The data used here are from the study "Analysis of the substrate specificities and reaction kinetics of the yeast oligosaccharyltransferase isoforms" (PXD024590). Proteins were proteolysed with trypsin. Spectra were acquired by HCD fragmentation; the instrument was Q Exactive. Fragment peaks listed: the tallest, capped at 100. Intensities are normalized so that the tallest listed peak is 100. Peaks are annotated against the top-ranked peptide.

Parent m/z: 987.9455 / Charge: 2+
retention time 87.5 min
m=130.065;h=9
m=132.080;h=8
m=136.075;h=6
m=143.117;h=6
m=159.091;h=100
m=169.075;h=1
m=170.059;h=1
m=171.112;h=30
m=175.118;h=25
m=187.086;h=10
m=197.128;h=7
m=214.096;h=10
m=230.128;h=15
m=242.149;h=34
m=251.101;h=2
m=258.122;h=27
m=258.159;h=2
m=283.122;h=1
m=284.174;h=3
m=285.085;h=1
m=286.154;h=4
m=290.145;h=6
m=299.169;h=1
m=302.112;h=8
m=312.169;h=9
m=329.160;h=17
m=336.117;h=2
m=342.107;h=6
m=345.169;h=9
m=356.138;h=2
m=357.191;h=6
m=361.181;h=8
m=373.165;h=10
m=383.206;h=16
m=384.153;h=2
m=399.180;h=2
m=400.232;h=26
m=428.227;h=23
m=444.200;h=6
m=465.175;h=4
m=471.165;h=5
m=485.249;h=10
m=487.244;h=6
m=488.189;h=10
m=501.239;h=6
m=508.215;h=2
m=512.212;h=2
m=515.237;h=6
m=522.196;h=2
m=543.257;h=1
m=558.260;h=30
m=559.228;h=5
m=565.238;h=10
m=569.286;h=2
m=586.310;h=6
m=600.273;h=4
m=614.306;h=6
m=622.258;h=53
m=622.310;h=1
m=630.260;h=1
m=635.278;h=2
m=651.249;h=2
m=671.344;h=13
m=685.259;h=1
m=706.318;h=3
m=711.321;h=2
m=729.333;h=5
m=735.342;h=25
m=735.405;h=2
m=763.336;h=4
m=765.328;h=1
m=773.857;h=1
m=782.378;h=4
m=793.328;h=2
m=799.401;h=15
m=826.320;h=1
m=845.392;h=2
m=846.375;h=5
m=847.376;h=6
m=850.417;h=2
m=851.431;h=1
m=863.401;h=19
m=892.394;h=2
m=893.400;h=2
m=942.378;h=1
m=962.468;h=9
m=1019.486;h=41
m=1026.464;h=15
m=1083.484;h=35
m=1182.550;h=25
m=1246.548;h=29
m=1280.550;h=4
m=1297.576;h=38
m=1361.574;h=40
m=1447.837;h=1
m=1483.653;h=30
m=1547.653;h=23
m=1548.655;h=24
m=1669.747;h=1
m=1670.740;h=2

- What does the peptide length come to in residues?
  Residues: 17.

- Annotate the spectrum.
  136.075 (immonium Y), 143.117 (a2), 159.091 (immonium W), 171.112 (b2), 175.118 (y1), 230.128 (int AW-CO), 242.149 (b3), 258.122 (int AW), 290.145 (y2), 299.169 (int QIG), 302.112 (int WD), 329.160 (int AAW), 336.117 (int DYG), 345.169 (int WW-CO), 361.181 (y3), 373.165 (int WW), 384.153 (int YGY), 400.232 (a4), 428.227 (b4), 444.200 (int AWW), 465.175 (int WDY), 488.189 (int WWD), 501.239 (y5-CH4SO), 508.215 (y4), 512.212 (int YGYQ), 515.237 (int AAWW), 522.196 (int WDYG), 558.260 (y6-CH4SO), 559.228 (int AWWD), 565.238 (y5), 586.310 (a5), 614.306 (b5), 622.258 (y6), 651.249 (int WWDY), 671.344 (y7-CH4SO), 711.321 (b6-H2O), 729.333 (b6), 735.342 (y7), 765.328 (y13-H2O 2+), 799.401 (y8-CH4SO), 845.392 (y8-H2O), 846.375 (y8-NH3), 863.401 (y8), 892.394 (b7), 962.468 (y9-CH4SO), 1019.486 (y10-CH4SO), 1026.464 (y9), 1083.484 (y10), 1182.550 (y11-CH4SO), 1246.548 (y11), 1297.576 (y12-CH4SO), 1361.574 (y12), 1483.653 (y13-CH4SO), 1547.653 (y13), 1548.655 (y13 isotope)

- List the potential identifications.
  VAAWWDYGYQIGGM[Oxidation]ADR, 99%

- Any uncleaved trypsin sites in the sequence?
  Count: 0.

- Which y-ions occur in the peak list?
  y1, y2, y3, y4, y5, y6, y7, y8, y9, y10, y11, y12 and y13.

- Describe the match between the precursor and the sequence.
  Error +1.7 ppm vs. calculated m/z 987.9438.

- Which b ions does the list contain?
  b2, b3, b4, b5, b6 and b7.